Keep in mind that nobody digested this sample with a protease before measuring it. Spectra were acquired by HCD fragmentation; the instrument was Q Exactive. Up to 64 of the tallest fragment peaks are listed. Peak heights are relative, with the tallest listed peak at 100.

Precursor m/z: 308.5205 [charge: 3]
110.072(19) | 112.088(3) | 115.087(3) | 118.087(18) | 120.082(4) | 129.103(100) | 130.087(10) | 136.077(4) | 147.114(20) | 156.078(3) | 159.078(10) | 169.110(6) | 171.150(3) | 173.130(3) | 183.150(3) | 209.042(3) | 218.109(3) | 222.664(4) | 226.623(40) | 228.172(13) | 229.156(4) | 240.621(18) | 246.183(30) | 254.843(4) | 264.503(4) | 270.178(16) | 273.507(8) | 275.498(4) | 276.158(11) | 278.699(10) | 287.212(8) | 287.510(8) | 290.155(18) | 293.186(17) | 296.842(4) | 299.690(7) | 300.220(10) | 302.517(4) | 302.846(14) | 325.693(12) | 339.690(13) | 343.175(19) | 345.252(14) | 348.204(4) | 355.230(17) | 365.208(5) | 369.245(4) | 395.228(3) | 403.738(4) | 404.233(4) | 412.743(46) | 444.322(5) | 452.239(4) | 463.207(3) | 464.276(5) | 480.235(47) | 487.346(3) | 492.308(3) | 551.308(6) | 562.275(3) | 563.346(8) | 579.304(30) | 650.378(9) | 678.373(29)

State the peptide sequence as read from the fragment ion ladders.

The neutral mass is 922.540 Da for the 3+ precursor at m/z 308.5205.

The y-ion series, read from the C-terminus, with a start of 19.018 (water plus a proton):
y1 118.087: +99.069 = V
y2 246.183: +128.096 = K
y3 345.252: +99.069 = V
y4 444.322: +99.070 = V
Remaining mass between the last y ion and MH+: 479.22 = an unread stretch

The b series is read from the N-terminus and starts from a proton (1.007):
b 343.175: +342.168 = a gap (could be R + W, in either order)
b 480.235: +137.060 = H
b 579.304: +99.069 = V
b 678.373: +99.069 = V
MH+ minus water minus the last b ion: 227.16 = a gap (could be K + V, in either order)

Partial sequence: [gap 342.168]HVVKV.

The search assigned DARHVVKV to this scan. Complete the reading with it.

- DAR: calculated 342.165, observed 342.168
Peptide mass: 922.535 Da (calculated).

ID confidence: firm
Matched peaks: 110.072 = imm. H; 112.088 = imm. R-NH3; 118.087 = y1; 159.078 = a2; 173.130 = y3^2; 222.664 = y4^2; 228.172 = y2-H2O; 229.156 = y2-NH3; 240.621 = b4^2; 246.183 = y2; 270.178 = y7^3; 290.155 = b5^2; 302.517 = prec-H2O^3; 302.846 = prec-NH3^3; 339.690 = b6^2; 343.175 = b3; 345.252 = y3; 365.208 = int(ARH); 369.245 = y6^2; 395.228 = b7-NH3^2; 403.738 = b7^2; 444.322 = y4; 452.239 = a4; 463.207 = b4-NH3; 464.276 = int(ARHV); 480.235 = b4; 492.308 = int(RHVV); 551.308 = a5; 562.275 = b5-NH3; 579.304 = b5; 650.378 = a6; 678.373 = b6